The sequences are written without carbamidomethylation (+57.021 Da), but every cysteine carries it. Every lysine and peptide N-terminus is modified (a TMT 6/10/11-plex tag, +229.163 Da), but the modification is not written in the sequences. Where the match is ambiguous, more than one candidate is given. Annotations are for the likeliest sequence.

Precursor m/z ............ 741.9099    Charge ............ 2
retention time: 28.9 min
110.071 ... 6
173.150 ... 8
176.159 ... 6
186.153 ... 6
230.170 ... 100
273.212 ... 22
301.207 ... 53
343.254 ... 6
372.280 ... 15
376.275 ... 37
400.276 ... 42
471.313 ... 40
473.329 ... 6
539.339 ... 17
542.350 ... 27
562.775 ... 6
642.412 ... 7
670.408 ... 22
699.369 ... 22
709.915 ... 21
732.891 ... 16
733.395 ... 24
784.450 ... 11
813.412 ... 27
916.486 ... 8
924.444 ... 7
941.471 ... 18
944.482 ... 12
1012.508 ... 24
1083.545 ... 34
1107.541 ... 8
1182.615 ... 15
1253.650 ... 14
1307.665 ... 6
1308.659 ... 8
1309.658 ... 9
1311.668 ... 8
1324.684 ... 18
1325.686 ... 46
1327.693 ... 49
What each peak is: y1 = 376.275 | y2 = 539.339 | y3 = 699.369 | y4 = 813.412 | y5 = 941.471 | y6 = 1012.508 | y7 = 1083.545 | y8 = 1182.615 | b1 = 301.207 | b2 = 400.276 | b3 = 471.313 | b4 = 542.350 | b5 = 670.408 | b6 = 784.450 | b7 = 944.482 | b8 = 1107.541 | y5-NH3 = 924.444 | a1 = 273.212 | a2 = 372.280 | a5 = 642.412 | a7 = 916.486 | prec-NH3++ = 733.395 | tag ion = 230.170
Possible sequences:
* AVAAQNCYK (0.99)
Elemental formula: C59[13C]8H109N15[15N]2O18S
Theoretical neutral mass: 1481.8066 Da
Mass error: -0.9 ppm
Bond coverage: 8 of 8
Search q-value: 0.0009
From protein: Triosephosphate isomerase (Tpi1, P17751)
Specificity: one end was not made by the enzyme

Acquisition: The sample comes from Mus musculus. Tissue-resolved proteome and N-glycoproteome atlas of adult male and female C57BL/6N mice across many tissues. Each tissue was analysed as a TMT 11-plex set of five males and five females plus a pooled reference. Tissue lysis in RIPA, acetone precipitation, trypsin digestion, TMT11plex labelling, ZIC-HILIC glycopeptide enrichment; Vanquish Neo nanoLC, Orbitrap Exploris 240, DDA stepped HCD. Conditions of this sample: strain: C57BL/6N; sex: male and female mixed in TMT set. The protease here was trypsin. For these measurements the instrument was Orbitrap Exploris 240 and fragmentation was done by HCD.